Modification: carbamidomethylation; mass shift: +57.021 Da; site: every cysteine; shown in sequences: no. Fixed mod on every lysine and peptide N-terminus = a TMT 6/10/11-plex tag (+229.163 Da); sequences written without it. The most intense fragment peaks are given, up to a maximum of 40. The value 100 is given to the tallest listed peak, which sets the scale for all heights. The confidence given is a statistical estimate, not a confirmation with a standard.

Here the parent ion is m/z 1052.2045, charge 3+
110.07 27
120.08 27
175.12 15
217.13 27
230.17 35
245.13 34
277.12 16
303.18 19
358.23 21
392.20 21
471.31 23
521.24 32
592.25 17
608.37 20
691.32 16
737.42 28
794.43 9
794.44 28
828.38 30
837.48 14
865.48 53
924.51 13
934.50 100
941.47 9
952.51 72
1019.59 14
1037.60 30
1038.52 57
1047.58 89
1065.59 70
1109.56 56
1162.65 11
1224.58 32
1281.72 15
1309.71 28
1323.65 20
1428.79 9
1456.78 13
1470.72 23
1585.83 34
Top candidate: QIHEGASLPFFEVFVDAPLHVCEQR
Conf.: 99%
Mods: only the fixed ones
Molecular formula: C141[13C]4H217N36[15N]O40S
Calculated mass: 3153.5909 Da
Error: +0.3 ppm
Explained intensity: 98%
Bond coverage: 23 of 24
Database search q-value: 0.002
Measured neutral mass: 3153.592 Da
Marked peaks:
110.07 27 H immonium
120.08 27 F immonium
175.12 15 y1
217.13 27 int PF-CO
230.17 35 whole tag
245.13 34 int PF
277.12 16 int FE
303.18 19 y2
358.23 21 b1
392.20 21 int PFF
471.31 23 b2
521.24 32 int PFFE
592.25 17 y4
608.37 20 b3
691.32 16 y5
737.42 28 b4
794.43 9 none
794.44 28 b5
828.38 30 y6
837.48 14 a6
865.48 53 b6
924.51 13 a7
934.50 100 b7-H2O
941.47 9 y7
952.51 72 b7
1019.59 14 none
1037.60 30 a8
1038.52 57 y8
1047.58 89 b8-H2O
1065.59 70 b8
1109.56 56 y9
1162.65 11 b9
1224.58 32 y10
1281.72 15 a10
1309.71 28 b10
1323.65 20 y11
1428.79 9 a11
1456.78 13 b11
1470.72 23 y12
1585.83 34 b12

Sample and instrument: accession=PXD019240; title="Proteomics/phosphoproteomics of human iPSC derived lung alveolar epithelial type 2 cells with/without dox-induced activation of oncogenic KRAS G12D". Species sampled: Homo sapiens. Recorded for this sample: strain: iPSC line with NKX2-1 GFP and SFTPC tdTomato reporters; material: iPSC-derived alveolar epithelial type 2 cells; genotype: doxycycline-inducible KRAS G12D in AAVS1; extract: whole proteome; tmt mix: doxycycline vs vehicle. The sample was digested using trypsin. The spectra were recorded on Q Exactive HF-X. The software merged each recognised isotope cluster into one peak at charge 1.